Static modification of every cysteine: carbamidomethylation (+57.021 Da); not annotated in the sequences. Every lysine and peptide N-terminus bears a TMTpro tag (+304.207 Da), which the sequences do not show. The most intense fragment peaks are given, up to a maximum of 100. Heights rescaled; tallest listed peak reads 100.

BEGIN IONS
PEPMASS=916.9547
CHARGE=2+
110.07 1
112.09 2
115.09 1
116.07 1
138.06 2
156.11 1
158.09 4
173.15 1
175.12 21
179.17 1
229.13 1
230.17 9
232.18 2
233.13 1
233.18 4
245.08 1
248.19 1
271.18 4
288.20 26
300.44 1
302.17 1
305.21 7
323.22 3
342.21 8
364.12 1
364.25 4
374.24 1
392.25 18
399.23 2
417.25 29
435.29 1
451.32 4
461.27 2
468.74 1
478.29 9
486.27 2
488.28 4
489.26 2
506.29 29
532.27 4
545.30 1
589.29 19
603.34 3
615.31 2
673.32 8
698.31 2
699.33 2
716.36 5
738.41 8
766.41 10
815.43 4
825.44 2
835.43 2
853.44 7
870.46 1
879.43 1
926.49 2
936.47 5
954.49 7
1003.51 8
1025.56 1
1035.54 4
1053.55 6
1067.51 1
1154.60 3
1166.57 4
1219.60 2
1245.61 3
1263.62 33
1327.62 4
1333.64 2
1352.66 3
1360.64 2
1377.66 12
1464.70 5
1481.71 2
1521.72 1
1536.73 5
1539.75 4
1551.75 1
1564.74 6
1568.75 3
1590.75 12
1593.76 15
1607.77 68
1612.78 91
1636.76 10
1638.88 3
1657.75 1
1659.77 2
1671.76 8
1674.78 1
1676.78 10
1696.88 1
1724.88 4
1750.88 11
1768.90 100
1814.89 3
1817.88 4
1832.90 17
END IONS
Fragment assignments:
  175.12 y1
  288.20 y2
  417.25 y3
  532.27 y4
  879.43 y7
  1067.51 y9
  1327.62 y11
  392.25 b1
  506.29 b2
  603.34 b3
  766.41 b4
  853.44 b5
  954.49 b6
  1053.55 b7
  1154.60 b8
  158.09 y1-NH3
  271.18 y2-NH3
  399.23 y3-H2O
  615.31 y5-CH4SO
  716.36 y6-CH4SO
  815.43 y7-CH4SO
  1003.51 y9-CH4SO
  1166.57 y10-CH4SO
  1263.62 y11-CH4SO
  1377.66 y12-CH4SO
  488.28 b2-H2O
  489.26 b2-NH3
  835.43 b5-H2O
  936.47 b6-H2O
  1035.54 b7-H2O
  1352.66 b10-CH4SO
  1481.71 b11-CH4SO
  364.25 a1
  478.29 a2
  738.41 a4
  825.44 a5
  926.49 a6
  1025.56 a7
  1832.90 p
  364.12 int(TM[Oxidation]D)
  112.09 imm(R-NH3)
  305.21 tag ion
Proposed sequence: SNPYSTVTM[Oxidation]DELR 99%
Elemental formula: C71[13C]7H126N18[15N]2O28S; Calculated mass: 1831.8947 Da; Precursor mass error: +0.1 ppm; Intensity explained: 41%; Bond coverage: 12 of 12; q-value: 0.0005; From protein: Alpha-actinin-2 (ACTN2, P35609); Organism: Homo sapiens; Cleavage: one end was not made by the enzyme; Order taken from the database: none

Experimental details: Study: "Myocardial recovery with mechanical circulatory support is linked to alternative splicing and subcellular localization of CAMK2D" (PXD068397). The sample analysed here came from Homo sapiens. Digest: trypsin. Instrument of acquisition: Q Exactive HF-X. Processing: isotope clusters collapsed and converted to charge 1; other peaks left as measured.